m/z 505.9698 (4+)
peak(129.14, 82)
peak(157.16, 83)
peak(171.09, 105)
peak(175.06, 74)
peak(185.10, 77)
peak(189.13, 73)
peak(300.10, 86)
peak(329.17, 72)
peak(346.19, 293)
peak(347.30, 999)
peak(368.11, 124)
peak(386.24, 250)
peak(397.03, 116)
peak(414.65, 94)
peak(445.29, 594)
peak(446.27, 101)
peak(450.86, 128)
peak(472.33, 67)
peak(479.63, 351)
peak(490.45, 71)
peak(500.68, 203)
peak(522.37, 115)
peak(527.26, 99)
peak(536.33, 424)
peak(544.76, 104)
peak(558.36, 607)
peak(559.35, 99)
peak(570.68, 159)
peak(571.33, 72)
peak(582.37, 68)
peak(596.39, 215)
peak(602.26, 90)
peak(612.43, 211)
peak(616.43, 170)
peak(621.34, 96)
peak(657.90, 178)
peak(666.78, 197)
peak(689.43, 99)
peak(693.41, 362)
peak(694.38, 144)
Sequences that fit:
* KGC(+57.02)DHGQC(+57.02)GAC(+57.02)TMLVNGR [near certain, 99%]
Mods: carbamidomethylation on C3, carbamidomethylation on C8 and carbamidomethylation on C11 | Chemical formula: C77H129N29O27S4 | Calculated mass: 2019.8496 Da | Explained intensity: 44% | Bonds covered: 8 of 17 | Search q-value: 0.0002 | Source protein: 2Fe-2S iron-sulfur cluster-binding protein (N4G62_02780, A0ABU5LLY9) | Protein positions: 35-52
Fragment ions: y1 at 175.06 | y4 at 445.29 | y5 at 558.36 | y6 at 689.43 | b8++ at 472.33 | b9++ at 500.68 | b10++ at 536.33 | b11++ at 616.43 | b12++ at 666.78 | y1-H2O at 157.16 | b10-H2O++ at 527.26 | b12-H2O++ at 657.90 | y3 or b3 at 346.19 | y4 isotope at 446.27 | y5 isotope at 559.35

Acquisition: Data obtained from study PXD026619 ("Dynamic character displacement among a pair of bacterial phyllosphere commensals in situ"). The study covers Rhizobium sp. Leaf68 and Sphingomonas sp. Leaf257. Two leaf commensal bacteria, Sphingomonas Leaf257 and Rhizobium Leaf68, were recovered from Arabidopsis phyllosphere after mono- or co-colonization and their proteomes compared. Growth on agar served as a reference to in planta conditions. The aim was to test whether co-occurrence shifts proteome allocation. Proteins were digested with trypsin. Fragmentation was carried out by HCD, with Orbitrap Fusion as the instrument. Fragment masses are of low resolution, good to about 0.5 m/z.